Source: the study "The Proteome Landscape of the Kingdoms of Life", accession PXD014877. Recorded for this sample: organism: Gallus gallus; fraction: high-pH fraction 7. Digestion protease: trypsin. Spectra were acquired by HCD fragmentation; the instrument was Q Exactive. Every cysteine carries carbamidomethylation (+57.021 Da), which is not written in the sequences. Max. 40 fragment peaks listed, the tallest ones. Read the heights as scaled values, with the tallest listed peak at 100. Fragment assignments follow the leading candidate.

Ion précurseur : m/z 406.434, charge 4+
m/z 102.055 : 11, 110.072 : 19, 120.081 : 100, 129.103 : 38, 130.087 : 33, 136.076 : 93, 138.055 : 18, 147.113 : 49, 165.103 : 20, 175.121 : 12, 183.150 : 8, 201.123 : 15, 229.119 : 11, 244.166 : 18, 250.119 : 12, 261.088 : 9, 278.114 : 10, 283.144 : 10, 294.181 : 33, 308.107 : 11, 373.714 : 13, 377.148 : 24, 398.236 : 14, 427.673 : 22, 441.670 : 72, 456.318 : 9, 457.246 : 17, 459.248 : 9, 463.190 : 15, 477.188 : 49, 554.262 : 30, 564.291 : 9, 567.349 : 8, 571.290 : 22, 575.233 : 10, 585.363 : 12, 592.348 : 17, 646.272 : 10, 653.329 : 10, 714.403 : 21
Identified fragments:
y1 +K 147.113
y2 +F 294.181
y3 +Y 457.246
y4 +N 571.290
b2 +FC 308.107
b6++ 377.148
b7++ +E 441.670
b8++ +A 477.188
y1-H2O 129.103
y1-NH3 130.087
y4-NH3 554.262
y5-NH3 653.329
b10-NH3++ 575.233
internal NY-CO 250.119
internal NY 278.114
E immonium 102.055
H immonium 110.072
F immonium 120.081
Y immonium 136.076
Proposed sequence: FCGHHNEAVNYFK (99%)
Mods: only the fixed ones | Calculated monoisotopic mass: 1621.7096 Da | Matched intensity: 70% | Bonds covered: 8 of 12 | Protein match: A-kinase anchoring protein 13 (AKAP13, A0A8V0ZBV8) | Position in protein: 1969-1981 | Measured neutral mass: 1621.707 Da